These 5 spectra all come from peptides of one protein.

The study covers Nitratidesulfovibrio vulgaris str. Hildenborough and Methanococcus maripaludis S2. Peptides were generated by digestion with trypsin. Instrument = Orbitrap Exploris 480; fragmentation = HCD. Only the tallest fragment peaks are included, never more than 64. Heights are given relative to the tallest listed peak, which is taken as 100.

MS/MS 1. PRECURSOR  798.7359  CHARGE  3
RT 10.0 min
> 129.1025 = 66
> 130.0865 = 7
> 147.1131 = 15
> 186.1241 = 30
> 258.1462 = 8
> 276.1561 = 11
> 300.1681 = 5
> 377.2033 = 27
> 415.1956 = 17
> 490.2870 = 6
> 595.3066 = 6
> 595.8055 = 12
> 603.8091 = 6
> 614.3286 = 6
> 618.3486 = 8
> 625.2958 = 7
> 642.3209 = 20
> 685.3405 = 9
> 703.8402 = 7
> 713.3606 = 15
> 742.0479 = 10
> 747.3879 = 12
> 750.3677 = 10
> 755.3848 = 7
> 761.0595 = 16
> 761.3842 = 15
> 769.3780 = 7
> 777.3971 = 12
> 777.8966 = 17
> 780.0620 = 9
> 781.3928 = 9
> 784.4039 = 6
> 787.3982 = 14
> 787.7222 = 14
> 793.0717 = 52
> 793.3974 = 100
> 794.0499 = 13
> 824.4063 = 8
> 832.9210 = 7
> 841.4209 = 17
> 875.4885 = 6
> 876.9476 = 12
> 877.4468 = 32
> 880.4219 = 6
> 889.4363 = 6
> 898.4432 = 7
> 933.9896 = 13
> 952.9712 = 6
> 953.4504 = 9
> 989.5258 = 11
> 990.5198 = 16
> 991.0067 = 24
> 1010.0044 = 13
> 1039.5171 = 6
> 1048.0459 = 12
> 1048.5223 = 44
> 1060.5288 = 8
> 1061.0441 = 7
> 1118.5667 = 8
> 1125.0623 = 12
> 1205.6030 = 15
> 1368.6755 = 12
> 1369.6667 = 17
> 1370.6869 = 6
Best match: GGGKDNLAQGKYSENKEQITEK
How sure: 0.99
Alternatives: none in contention
Identified fragments: 129.10 = y1-H2O; 130.09 = y1-NH3; 147.11 = y1; 258.15 = y2-H2O; 276.16 = y2; 300.17 = b4; 377.20 = y3; 415.20 = b5; 490.29 = y4; 595.31 = b12++; 614.33 = a7; 618.35 = y5; 625.30 = b7-NH3; 642.32 = b7; 713.36 = b8; 747.39 = y6; 777.40 = y13++; 777.90 = y13++ M+1; 793.07 = p-NH3+++; 824.41 = b16++; 832.92 = y14-NH3++; 841.42 = b9; 875.49 = y7; 876.95 = y15++; 880.42 = b10-H2O; 898.44 = b10; 952.97 = b18++; 989.53 = y8; 990.52 = y17++; 1039.52 = y18-NH3++; 1118.57 = y9; 1205.60 = y10; 1368.68 = y11

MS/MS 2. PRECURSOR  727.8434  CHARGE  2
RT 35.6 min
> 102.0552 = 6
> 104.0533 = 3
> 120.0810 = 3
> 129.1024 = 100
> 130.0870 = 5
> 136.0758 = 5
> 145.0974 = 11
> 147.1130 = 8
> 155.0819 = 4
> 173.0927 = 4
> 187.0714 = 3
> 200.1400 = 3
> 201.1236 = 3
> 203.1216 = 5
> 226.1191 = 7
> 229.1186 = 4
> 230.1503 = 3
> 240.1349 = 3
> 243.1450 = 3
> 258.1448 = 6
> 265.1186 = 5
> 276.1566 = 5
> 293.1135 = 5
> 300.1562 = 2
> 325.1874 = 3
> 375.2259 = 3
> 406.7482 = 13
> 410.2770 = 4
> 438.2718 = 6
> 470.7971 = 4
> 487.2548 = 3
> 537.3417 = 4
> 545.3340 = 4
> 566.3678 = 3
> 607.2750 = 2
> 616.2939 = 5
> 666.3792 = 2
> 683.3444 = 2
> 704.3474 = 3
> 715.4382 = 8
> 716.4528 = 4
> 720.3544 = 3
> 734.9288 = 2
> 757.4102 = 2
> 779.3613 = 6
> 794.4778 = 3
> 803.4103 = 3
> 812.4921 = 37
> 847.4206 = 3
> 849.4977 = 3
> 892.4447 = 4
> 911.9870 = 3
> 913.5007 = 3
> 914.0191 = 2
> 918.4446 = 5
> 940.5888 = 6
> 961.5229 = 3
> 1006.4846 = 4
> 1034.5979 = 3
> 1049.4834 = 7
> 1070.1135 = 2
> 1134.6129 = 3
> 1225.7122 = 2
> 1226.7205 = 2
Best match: EYIMDVLDAEEK
How sure: 0.99
Alternatives: none in contention
Identified fragments: 102.06 = a1; 104.05 = Imm-M; 129.10 = y1-H2O; 130.09 = y1-NH3; 136.08 = Imm-Y; 147.11 = y1; 258.14 = y2-H2O; 265.12 = a2; 276.16 = y2; 293.11 = b2; 704.35 = y6; 803.41 = y7; 918.44 = y8; 1049.48 = y9
Likely co-fragmented peptide: TAKGEEYLNKMVEAGALETKEIDAVKPGLGLVEK [z=5] - 173.09 = b2; 375.23 = y3; 487.25 = b5; 545.33 = y5; 616.29 = b6; 715.44 = y7; 779.36 = b7; 812.49 = y8; 892.44 = b8; 940.59 = y9; 1006.48 = b9; 1225.71 = y12

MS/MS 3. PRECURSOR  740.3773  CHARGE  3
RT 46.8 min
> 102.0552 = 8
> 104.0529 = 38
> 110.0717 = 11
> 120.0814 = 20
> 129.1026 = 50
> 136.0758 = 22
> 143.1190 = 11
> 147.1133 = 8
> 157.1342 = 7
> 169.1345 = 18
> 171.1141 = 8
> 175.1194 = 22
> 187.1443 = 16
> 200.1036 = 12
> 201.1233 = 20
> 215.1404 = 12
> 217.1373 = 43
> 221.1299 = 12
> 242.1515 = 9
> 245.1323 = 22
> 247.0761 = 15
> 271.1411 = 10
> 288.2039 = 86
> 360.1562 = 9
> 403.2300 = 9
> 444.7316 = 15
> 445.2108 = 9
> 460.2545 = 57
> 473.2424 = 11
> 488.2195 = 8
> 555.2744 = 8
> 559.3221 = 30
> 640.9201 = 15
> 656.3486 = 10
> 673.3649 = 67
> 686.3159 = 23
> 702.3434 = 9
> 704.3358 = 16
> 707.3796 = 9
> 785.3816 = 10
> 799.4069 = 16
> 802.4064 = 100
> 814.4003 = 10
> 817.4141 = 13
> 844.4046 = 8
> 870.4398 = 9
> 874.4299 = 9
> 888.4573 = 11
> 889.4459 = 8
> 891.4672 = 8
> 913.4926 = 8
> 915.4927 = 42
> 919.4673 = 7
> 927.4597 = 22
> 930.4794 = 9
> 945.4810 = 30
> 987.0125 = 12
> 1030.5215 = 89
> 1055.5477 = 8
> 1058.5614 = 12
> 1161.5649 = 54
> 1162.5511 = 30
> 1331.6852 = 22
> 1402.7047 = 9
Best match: IMAESATLAGLMDIENVGDLR
How sure: 0.99
Alternatives: none in contention
Identified fragments: 102.06 = Imm-E; 104.05 = Imm-M; 143.12 = int GL-CO; 171.11 = int GL; 175.12 = y1; 187.14 = int TL-CO; 215.14 = int TL; 217.14 = a2; 242.15 = int LAG; 245.13 = b2; 247.08 = int MD; 271.14 = int NVG; 288.20 = y2; 403.23 = y3; 445.21 = b4; 460.25 = y4; 473.24 = int LMDI; 559.32 = y5; 656.35 = y6-NH3; 673.36 = y6; 686.32 = b7-H2O; 704.34 = b7; 785.38 = y7-NH3; 799.41 = b8-H2O; 802.41 = y7; 817.41 = b8; 870.44 = b9-H2O; 888.46 = b9; 915.49 = y8; 927.46 = b10-H2O; 945.48 = b10; 1030.52 = y9; 1058.56 = b11; 1161.56 = y10; 1331.69 = y12; 1402.70 = y13

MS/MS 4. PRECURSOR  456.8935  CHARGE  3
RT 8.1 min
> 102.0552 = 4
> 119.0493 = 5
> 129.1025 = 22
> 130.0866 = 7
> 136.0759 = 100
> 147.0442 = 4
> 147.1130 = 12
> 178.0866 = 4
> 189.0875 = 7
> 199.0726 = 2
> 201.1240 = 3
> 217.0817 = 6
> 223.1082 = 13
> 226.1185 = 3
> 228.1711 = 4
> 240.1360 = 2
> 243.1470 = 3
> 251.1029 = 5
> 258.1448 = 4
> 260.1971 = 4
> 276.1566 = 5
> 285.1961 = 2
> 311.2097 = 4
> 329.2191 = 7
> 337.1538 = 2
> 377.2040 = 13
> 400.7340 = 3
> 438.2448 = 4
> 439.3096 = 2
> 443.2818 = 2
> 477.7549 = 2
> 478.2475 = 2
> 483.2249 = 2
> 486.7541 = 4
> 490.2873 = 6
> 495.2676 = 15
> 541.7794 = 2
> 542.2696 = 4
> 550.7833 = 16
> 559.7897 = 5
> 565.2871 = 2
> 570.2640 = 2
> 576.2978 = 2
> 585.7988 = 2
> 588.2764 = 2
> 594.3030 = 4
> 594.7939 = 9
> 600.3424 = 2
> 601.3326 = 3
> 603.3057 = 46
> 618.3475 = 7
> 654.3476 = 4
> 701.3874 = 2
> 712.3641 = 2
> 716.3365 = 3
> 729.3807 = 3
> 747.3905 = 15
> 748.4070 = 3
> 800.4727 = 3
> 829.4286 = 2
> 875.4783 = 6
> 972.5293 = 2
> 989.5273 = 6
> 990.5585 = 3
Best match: YSENKEQITEK
How sure: 0.99
Alternatives: none in contention
Identified fragments: 102.06 = Imm-E; 129.10 = y1-H2O; 130.09 = y1-NH3; 136.08 = Imm-Y; 147.11 = y1; 189.09 = int SE-CO; 199.07 = int SE-H2O; 217.08 = int SE; 223.11 = a2; 243.15 = int NK; 251.10 = b2; 258.14 = y2-H2O; 276.16 = y2; 377.20 = y3; 438.24 = y7++; 486.75 = y8-NH3++; 490.29 = y4; 495.27 = y8++; 550.78 = y9-H2O++; 559.79 = y9++; 594.30 = y10-H2O++; 594.79 = y10-NH3++; 600.34 = y5-H2O; 603.31 = y10++; 618.35 = y5; 729.38 = y6-H2O; 747.39 = y6; 875.48 = y7; 989.53 = y8

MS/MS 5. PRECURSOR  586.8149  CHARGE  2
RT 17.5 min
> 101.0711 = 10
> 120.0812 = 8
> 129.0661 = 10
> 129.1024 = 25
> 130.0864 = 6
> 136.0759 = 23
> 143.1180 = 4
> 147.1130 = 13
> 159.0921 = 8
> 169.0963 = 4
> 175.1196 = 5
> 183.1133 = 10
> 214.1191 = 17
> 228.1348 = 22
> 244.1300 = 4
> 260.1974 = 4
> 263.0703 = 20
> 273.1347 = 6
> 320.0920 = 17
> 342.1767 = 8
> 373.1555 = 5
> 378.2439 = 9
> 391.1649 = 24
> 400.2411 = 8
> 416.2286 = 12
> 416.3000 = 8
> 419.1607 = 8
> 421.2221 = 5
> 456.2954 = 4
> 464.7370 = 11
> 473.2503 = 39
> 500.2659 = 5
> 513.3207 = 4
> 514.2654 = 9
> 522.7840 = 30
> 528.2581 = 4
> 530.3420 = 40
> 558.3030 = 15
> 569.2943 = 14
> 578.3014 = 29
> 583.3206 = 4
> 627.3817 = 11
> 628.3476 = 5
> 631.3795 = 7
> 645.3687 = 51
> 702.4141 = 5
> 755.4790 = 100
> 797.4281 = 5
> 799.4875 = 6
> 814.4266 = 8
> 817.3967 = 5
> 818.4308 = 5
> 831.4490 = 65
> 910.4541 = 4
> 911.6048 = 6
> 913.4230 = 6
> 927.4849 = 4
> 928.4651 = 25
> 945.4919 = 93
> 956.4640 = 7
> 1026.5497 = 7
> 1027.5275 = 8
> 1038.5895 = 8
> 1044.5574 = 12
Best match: GAVNWDNRLK
How sure: 0.99
Alternatives: none in contention
Identified fragments: 101.07 = a2; 129.07 = b2; 129.10 = y1-H2O; 130.09 = y1-NH3; 147.11 = y1; 159.09 = Imm-W; 214.12 = int VN; 228.13 = b3; 260.20 = y2; 342.18 = b4; 416.23 = y6++; 416.30 = y3; 464.74 = y7-NH3++; 473.25 = y7++; 500.27 = a5; 513.32 = y4-NH3; 514.27 = y8-NH3++; 522.78 = y8++; 528.26 = b5; 530.34 = y4; 558.30 = y9++; 578.30 = p-NH3++; 628.35 = y5-NH3; 645.37 = y5; 814.43 = y6-NH3; 831.45 = y6; 913.42 = b8; 927.48 = y7-H2O; 928.47 = y7-NH3; 945.49 = y7; 1026.55 = y8-H2O; 1027.53 = y8-NH3; 1044.56 = y8

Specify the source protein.
Alanine--tRNA ligase (alaS, P61710, Methanococcus maripaludis).

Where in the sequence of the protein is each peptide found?
IMAESATLAGLMDIENVGDLR (277-297), EYIMDVLDAEEK (396-407), GAVNWDNRLK (582-591), GGGKDNLAQGKYSENKEQITEK (864-885), YSENKEQITEK (875-885).

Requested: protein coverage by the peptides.
Coverage: 65 of 892 residues, 7%.